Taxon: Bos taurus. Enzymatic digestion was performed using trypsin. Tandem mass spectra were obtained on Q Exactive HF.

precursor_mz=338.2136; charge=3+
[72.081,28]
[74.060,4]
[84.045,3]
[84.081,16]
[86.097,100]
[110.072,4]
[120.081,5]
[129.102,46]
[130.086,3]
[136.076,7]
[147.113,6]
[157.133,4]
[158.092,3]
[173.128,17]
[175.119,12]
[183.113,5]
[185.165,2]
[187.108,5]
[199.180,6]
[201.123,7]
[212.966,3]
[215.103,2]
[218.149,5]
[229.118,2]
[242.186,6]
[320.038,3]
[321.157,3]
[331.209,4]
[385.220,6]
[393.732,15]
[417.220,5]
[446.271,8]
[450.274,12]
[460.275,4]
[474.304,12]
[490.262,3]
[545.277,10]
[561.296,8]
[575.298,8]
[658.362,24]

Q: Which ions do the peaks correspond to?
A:
y1 +R	175.119
y3 +NQ	417.220
y4 +Q	545.277
y5 +L	658.362
y6^2 +K	393.732
y7^2 +L	450.274
y1-NH3	158.092
y6-NH3^2	385.220
a2	199.180
int(LK)	242.186
Imm-Q-NH3	84.045
Imm-K-NH3	84.081
Imm-L/I	86.097

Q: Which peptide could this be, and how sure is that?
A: LLKLQNQR (99%)